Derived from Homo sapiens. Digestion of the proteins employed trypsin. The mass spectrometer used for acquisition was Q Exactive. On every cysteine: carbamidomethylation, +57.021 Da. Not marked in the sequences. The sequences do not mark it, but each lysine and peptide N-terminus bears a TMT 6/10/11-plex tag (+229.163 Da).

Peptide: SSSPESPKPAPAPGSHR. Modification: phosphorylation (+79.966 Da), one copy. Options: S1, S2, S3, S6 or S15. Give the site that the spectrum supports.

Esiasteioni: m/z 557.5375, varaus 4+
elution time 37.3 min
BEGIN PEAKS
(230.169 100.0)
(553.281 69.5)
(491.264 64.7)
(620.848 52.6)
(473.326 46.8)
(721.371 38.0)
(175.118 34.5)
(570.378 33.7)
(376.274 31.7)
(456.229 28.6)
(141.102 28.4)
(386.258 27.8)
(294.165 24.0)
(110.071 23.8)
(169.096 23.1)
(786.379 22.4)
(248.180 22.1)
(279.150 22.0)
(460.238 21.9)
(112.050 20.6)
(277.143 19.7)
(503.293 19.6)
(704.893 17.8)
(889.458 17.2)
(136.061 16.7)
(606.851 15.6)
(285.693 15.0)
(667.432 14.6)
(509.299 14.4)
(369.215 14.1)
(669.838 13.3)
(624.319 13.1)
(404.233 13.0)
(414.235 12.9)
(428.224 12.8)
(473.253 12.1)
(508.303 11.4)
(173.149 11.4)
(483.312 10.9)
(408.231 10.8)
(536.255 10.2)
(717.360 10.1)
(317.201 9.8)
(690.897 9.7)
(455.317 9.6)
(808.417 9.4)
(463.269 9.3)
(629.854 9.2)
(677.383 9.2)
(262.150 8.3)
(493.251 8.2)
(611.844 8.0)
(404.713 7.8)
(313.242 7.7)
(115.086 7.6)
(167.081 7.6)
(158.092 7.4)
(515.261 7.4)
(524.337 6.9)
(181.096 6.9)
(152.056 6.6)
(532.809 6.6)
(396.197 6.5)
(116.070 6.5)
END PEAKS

Localization to S6 is in line with b3 at 491.264 and b5 at 717.360; localization to S3 is not. Ion evidence (b2 at 404.233, b3 at 491.264 and b5 at 717.360) fits S6, not S2. b2 at 404.233, b3 at 491.264 and b5 at 717.360 will fit S6 but will not fit S1. The peptide is SSSPES[Phospho]PKPAPAPGSHR, with the modification on S6.

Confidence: 99%
Labelled peaks:
whole tag 230.17
y5 553.28
b3 491.26
b8-H3PO4²⁺ 620.85
y7 721.37
y1 175.12
y4 456.23
y2-H2O 294.17
Imm-H 110.07
b6-H3PO4 786.38
y5²⁺ 277.14
b10-H3PO4²⁺ 704.89
y9 889.46
b8²⁺ 669.84
y6 624.32
b2 404.23
b3-H2O 473.25
y5-NH3 536.26
b5 717.36
b1 317.20
a3 463.27
y1-NH3 158.09